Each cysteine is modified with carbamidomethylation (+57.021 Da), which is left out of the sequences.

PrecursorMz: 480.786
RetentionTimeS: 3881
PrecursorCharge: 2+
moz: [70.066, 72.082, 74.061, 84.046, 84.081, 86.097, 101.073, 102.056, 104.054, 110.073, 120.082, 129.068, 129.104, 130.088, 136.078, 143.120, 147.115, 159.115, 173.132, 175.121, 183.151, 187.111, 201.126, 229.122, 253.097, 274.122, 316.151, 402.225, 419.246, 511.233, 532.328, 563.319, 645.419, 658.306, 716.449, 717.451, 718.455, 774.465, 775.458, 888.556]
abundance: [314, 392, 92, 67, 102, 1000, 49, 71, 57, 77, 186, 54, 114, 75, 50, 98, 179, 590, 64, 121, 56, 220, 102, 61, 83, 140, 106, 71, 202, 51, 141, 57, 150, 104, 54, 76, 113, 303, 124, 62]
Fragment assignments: 175.121 [y1 +R]; 419.246 [y3 +PF]; 532.328 [y4 +I]; 645.419 [y5 +I]; 774.465 [y6 +E]; 187.111 [b2 +SV]; 316.151 [b3 +E]; 402.225 [y3-17]; 159.115 [a2]; 201.126 [internal-VE-28]; 229.122 [internal-VE]; 70.066 [P immonium]; 72.082 [V immonium]; 84.046 [E-18 immonium]; 86.097 [L/I immonium]; 102.056 [E immonium]; 120.082 [F immonium]
Ranked matches:
  SVEIIPFR 0.98
Modified residues: none; Formula: C45H73N11O12; Monoisotopic mass: 959.5440 Da; Cleavages seen: 5 of 7; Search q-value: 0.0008; Protein: Bifunctional 3'-phosphoadenosine 5'-phosphosulfate synthase 2 (PAPSS2, O95340); Taxon: Homo sapiens; Specificity: one end was not made by the enzyme; Order not fixed by the main ion series: S1-V2, P6-F7

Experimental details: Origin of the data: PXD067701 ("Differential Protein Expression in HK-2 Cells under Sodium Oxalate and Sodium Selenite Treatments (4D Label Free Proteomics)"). Origin (species): Homo sapiens. Recorded for this sample: strain: HK-2; material: cells. The digestion used trypsin. Fragmentation: HCD; instrument: Q Exactive.